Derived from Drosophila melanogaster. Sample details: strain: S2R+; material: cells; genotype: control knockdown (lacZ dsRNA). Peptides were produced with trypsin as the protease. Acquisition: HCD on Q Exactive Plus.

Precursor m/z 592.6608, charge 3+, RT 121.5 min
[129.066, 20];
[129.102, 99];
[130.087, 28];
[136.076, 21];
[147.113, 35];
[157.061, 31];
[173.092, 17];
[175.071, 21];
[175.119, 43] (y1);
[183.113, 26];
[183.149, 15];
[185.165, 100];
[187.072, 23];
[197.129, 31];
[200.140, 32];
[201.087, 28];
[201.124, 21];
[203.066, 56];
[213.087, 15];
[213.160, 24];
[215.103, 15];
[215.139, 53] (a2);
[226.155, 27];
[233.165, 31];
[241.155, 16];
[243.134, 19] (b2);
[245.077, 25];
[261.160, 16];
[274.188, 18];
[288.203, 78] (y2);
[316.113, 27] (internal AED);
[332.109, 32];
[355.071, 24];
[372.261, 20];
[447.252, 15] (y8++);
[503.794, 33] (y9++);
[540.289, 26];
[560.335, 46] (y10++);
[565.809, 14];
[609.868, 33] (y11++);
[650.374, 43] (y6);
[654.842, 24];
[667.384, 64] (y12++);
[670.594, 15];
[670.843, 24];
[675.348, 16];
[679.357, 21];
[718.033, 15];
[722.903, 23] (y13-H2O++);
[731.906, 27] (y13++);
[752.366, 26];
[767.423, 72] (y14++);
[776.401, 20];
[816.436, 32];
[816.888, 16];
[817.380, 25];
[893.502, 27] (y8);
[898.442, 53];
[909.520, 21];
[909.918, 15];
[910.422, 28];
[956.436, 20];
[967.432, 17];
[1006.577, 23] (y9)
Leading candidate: ELAEDVILDKGPAHIR
Estimated confidence: 99%
Modified residues: none; Formula: C78H130N22O25; Theoretical neutral mass: 1774.9577 Da; Mass error: +1.6 ppm; Backbone bonds with an ion: 10 of 15; Neutral mass: 1774.961 Da; Order not shown by the fragments: E1-L2, D9-K10, G11-H14